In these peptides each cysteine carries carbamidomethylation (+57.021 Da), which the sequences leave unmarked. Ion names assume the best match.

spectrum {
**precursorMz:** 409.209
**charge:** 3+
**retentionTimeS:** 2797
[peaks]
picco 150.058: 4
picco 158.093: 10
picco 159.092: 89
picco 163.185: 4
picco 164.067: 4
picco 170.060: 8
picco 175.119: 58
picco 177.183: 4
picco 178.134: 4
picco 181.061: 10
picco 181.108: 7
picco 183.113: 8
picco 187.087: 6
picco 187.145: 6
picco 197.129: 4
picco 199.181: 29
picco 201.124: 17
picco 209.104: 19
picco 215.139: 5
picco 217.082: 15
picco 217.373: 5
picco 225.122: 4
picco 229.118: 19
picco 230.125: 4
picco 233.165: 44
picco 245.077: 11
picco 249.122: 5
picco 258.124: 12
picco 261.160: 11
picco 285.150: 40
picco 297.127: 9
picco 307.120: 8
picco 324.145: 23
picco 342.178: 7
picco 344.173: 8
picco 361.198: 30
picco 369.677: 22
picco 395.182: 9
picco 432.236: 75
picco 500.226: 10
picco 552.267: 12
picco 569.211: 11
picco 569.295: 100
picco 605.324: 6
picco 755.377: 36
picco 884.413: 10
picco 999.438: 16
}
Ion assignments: 175.12 (y1 +R) | 361.20 (y2 +W) | 432.24 (y3 +A) | 569.30 (y4 +H) | 285.15 (y4++) | 755.38 (y5 +W) | 884.41 (y6 +E) | 999.44 (y7 +D) | 500.23 (y7++) | 158.09 (y1-NH3) | 344.17 (y2-NH3) | 552.27 (y4-NH3) | 369.68 (y5-NH3++) | 199.18 (a2) | 181.11 (internal-HA-CO) | 201.12 (internal-LD-CO) | 209.10 (internal-HA) | 217.08 (internal-DE-CO) | 229.12 (internal-LD) | 245.08 (internal-DE) | 258.12 (internal-AW) | 324.15 (internal-WH) | 395.18 (internal-WHA) | 159.09 (imm(W))
First choice: LLDEWHAWR
Match confidence: confident
Alternatives: -
PTMs: none
Calculated mass: 1224.6040 Da
Matched intensity: 79%
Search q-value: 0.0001

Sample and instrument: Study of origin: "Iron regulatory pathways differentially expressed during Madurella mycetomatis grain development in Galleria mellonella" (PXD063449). Sampled organism(s): Madurella mycetomatis. enzyme=trypsin. The instrument was Q Exactive, and the fragmentation method was HCD.